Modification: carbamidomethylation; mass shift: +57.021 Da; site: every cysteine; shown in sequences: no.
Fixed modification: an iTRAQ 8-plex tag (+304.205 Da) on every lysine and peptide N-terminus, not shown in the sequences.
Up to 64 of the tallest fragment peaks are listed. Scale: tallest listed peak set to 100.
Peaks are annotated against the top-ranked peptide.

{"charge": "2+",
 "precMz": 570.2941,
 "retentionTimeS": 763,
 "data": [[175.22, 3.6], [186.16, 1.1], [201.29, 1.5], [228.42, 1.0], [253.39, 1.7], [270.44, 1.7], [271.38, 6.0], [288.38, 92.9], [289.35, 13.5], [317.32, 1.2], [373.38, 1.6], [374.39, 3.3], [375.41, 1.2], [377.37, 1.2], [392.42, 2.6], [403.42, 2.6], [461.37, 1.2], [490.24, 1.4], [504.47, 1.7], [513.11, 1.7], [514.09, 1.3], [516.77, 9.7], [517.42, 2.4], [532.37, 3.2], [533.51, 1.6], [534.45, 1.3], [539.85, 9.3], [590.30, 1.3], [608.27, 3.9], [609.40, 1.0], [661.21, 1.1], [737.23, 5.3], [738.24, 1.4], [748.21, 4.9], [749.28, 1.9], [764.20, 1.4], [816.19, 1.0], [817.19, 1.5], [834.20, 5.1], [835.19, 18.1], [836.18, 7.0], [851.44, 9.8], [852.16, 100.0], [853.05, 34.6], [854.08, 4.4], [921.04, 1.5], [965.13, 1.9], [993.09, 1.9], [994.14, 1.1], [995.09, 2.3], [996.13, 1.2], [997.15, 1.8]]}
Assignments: {"175.22": "y1 +R", "288.38": "y2 +L", "403.42": "y3 +D", "532.37": "y4 +E", "748.21": "y6 +SE", "392.42": "b1 +S", "608.27": "b3 +SE", "737.23": "b4 +E", "852.16": "b5 +D", "271.38": "y2-NH3", "609.40": "b3 13C", "738.24": "b4 13C", "749.28": "y6 13C", "853.05": "b5 13C"}
Top hit: SSEEDLR
Probability correct: 99%
Alternatives: none close
Modifications: only the fixed ones; Elemental formula: C39[13C]7H78N13[15N]O19; Bonds covered: 5 of 6; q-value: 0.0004

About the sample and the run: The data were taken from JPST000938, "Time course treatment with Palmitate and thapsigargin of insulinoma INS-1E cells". The sample originates from Rattus rattus. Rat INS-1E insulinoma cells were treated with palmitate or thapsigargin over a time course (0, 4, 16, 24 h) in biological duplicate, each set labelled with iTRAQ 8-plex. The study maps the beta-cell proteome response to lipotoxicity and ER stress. Recorded for this sample: material: INS-1E insulinoma cells; strain: INS-1E. Digestion of the proteins employed trypsin. Instrument = LTQ Orbitrap Velos; fragmentation = CID. Fragment m/z values are accurate only to about 0.5.